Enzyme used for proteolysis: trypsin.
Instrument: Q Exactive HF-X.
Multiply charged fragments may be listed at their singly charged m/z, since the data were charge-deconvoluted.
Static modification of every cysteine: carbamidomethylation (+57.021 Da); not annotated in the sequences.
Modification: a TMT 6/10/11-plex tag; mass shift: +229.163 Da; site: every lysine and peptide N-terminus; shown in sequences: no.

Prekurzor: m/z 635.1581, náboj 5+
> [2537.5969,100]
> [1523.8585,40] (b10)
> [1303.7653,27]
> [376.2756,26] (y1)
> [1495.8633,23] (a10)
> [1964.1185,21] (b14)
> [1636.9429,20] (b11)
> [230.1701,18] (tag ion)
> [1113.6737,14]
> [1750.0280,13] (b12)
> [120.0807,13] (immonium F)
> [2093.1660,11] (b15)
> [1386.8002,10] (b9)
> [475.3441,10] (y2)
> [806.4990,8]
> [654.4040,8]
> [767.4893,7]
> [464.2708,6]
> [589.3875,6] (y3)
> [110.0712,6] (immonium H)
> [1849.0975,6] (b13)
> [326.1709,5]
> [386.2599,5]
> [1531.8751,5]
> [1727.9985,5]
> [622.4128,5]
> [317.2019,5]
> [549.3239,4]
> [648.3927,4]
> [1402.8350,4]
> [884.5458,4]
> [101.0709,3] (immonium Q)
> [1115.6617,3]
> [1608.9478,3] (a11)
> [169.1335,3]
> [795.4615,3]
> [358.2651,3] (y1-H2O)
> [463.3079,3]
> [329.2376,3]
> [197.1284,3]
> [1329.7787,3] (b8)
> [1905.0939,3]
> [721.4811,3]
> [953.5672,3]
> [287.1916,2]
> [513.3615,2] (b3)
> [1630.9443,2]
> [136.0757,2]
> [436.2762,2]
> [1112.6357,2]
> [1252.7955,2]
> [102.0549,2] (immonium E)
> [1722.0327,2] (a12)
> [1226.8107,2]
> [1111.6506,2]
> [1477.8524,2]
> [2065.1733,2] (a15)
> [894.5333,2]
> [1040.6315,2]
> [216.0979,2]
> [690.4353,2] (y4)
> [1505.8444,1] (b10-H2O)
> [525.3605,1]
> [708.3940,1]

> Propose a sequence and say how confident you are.
LGIQTDDKGHIIVDEFQNTNVK, secure

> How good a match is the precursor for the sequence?
The calculated m/z equals 635.1582; accordingly, the error equals -0.1 ppm.

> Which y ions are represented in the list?
y1, y2, y3 and y4.

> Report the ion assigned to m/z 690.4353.
At m/z 690.4353 the ion is y4, which denotes the last 4 residues (TNVK), charge 1+.